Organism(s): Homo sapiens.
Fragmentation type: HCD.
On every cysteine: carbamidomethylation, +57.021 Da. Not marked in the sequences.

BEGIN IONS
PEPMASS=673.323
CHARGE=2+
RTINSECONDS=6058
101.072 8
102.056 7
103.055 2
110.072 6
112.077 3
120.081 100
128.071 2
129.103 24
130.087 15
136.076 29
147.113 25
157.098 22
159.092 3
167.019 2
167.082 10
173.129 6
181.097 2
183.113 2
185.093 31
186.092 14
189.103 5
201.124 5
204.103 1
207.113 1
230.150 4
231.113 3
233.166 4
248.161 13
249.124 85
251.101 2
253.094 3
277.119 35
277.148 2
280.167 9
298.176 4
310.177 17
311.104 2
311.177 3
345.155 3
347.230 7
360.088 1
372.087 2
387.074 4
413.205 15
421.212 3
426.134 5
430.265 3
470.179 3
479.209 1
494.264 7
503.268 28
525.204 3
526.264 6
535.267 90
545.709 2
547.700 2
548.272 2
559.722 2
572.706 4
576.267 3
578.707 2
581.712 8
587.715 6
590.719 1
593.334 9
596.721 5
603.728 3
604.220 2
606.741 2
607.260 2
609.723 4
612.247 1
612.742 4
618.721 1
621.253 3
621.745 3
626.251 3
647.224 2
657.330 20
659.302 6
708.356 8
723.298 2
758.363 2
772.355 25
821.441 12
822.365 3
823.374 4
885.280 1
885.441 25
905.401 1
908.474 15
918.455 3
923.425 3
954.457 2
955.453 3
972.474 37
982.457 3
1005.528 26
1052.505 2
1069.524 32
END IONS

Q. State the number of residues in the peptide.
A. Length: 11 residues.

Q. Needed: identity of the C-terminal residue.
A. Lysine, K.

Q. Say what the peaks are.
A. y1 +K 147.113, y2 +T 248.161, y3 +V 347.230, y4 +M[+15.9949] 494.264, y5 +Y 657.330, y6 +D 772.355, y7 +L 885.441, y8 +S 972.474, y9 +P 1069.524, y9²⁺ 535.267, b2 +FE 277.119, y1-H2O 129.103, y1-NH3 130.087, y2-H2O 230.150, y4-CH4SO 430.265, y5-CH4SO 593.334, y6-CH4SO 708.356, y7-CH4SO 821.441, y8-CH4SO 908.474, y8-H2O 954.457, y8-NH3 955.453, y9-CH4SO 1005.528, y9-NH3 1052.505, y9-CH4SO²⁺ 503.268, y9-H2O²⁺ 526.264, a2 249.124, internal-PS-CO 157.098, internal-PS-H2O 167.082, internal-SL-CO 173.129, internal-SL-H2O 183.113, internal-PS 185.093, internal-SL 201.124, internal-PSL-H2O 280.167, internal-PSL 298.176, internal-YM[+15.9949] 311.104, internal-PSLD 413.205, internal-DYM[+15.9949] 426.134, internal-DYM[+15.9949]V 525.204, internal-PSLDY 576.267, imm. E 102.056, imm. F 120.081, imm. Y 136.076

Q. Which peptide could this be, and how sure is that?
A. FEPSLDYM[+15.9949]VTK
Confidence: confident
Close rivals: none close